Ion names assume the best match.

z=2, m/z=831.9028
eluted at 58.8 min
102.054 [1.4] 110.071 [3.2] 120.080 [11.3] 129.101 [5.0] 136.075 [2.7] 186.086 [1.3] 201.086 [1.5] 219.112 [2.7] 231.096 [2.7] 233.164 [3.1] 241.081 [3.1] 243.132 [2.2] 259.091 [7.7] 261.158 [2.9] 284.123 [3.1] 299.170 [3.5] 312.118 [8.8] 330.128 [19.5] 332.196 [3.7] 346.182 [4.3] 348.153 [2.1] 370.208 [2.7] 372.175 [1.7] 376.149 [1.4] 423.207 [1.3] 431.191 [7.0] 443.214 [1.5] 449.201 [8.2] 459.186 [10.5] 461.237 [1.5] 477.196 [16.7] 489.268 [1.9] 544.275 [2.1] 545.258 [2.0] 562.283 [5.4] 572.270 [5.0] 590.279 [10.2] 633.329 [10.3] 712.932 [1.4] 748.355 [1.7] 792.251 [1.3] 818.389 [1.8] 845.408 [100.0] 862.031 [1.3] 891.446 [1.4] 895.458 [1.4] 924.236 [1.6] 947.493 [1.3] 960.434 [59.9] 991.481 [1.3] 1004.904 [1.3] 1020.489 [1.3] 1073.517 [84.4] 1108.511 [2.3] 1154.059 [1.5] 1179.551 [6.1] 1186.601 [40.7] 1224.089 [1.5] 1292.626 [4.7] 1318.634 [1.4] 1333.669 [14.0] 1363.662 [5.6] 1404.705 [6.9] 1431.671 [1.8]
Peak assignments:
* 346.18 = y3 +GNR
* 633.33 = y6 +STV
* 748.36 = y7 +D
* 845.41 = y8 +P
* 423.21 = y8^2+
* 960.43 = y9 +D
* 1073.52 = y10 +L
* 1186.60 = y11 +I
* 1333.67 = y12 +F
* 1404.71 = y13 +A
* 259.09 = b2 +EE
* 330.13 = b3 +A
* 477.20 = b4 +F
* 590.28 = b5 +I
* 818.39 = b7 +LD
* 241.08 = b2-H2O
* 312.12 = b3-H2O
* 459.19 = b4-H2O
* 572.27 = b5-H2O
* 102.05 = a1
* 231.10 = a2
* 449.20 = a4
* 562.28 = a5
* 201.09 = internal EA
* 219.11 = internal AF
* 233.16 = internal FI-CO
* 261.16 = internal FI
* 332.20 = internal AFI
* 348.15 = internal EAF
* 461.24 = internal EAFI
* 489.27 = internal FILD
* 120.08 = F immonium
Call: EEAFILDPDSTVGNR
Certainty: very high, 99%
Next best: none
Mods: none | Elemental formula: C71H111N19O27 | Intensity explained: 85%

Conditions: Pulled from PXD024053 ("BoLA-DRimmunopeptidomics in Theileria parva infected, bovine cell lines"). The sample was obtained from Bos taurus. The peptides went into the measurement without being digested by a protease.